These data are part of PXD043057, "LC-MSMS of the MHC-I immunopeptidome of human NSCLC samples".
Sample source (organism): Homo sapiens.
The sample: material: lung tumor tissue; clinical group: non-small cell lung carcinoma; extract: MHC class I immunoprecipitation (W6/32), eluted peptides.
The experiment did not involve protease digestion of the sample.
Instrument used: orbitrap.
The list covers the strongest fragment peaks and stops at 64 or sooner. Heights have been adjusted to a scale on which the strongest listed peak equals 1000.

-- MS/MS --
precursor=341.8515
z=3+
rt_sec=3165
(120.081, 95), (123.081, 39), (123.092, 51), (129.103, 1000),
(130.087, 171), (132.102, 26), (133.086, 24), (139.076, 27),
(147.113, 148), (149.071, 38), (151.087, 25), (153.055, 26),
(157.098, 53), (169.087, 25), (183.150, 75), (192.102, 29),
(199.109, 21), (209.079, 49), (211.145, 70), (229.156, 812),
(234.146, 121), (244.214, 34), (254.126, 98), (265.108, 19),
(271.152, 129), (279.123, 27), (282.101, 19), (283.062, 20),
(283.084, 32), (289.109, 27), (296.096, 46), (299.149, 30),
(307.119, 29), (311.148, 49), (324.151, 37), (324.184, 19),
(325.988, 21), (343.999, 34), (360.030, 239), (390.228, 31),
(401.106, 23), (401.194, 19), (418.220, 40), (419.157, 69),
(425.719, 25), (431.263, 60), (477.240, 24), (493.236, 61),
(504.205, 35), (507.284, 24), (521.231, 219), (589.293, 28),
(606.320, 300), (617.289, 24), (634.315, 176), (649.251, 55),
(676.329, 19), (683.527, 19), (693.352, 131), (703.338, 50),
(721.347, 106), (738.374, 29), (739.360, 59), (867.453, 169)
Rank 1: GVNRFCLSK
Assignment confidence: 90%
Modified residues: none
Calculated mass: 1022.5331 Da
Matched intensity: 36%
Bonds covered: 3 of 8
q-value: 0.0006
Neutral mass: 1022.533 Da
Peak labels:
immonium F	120.081
a2	129.103
y1-17	130.087
y1	147.113
b2	157.098
y2	234.146
int. NRF	418.220
y7-17^2	425.719
int. NRFC	521.231
y7	867.453